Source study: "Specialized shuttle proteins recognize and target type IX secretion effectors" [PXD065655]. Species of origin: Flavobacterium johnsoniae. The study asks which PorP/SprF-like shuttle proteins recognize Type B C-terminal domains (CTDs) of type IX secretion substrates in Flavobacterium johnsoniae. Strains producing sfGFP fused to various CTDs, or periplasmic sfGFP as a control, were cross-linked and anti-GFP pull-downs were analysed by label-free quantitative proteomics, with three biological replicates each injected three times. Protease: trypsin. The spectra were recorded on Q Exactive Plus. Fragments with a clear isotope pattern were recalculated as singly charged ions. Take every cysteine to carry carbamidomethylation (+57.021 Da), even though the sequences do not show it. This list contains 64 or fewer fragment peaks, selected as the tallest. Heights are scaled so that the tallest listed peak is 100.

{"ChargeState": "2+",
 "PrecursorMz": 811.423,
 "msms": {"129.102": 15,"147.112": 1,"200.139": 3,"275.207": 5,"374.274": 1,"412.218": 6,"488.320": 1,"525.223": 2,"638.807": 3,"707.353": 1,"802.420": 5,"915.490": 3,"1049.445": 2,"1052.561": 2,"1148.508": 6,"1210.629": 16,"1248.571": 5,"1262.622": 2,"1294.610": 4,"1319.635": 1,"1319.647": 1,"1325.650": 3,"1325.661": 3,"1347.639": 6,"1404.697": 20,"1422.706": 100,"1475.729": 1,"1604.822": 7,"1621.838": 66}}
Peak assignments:
y1-H2O 129.102
y1 147.112
b2 200.139
y2 275.207
y3 374.274
b4 412.218
y4 488.320
b7 707.353
prec-H2O²⁺ 802.420
y10 1052.561
y12 1210.629
b13 1248.571
a14 1319.647
y13 1325.661
b14 1347.639
y14-H2O 1404.697
y14 1422.706
b15 1475.729
prec 1621.838
Putative peptide: AKPN(+0.98)GTHGANNANVKK
Est. probability: 99%
Also possible: none close
PTMs: deamidation on N4; Share of listed intensity explained: 89%; Cleavages seen: 9 of 15; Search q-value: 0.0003; Measured neutral mass: 1620.831 Da; Residues the ladder does not order: A1-K2, G5-T6, G8-A12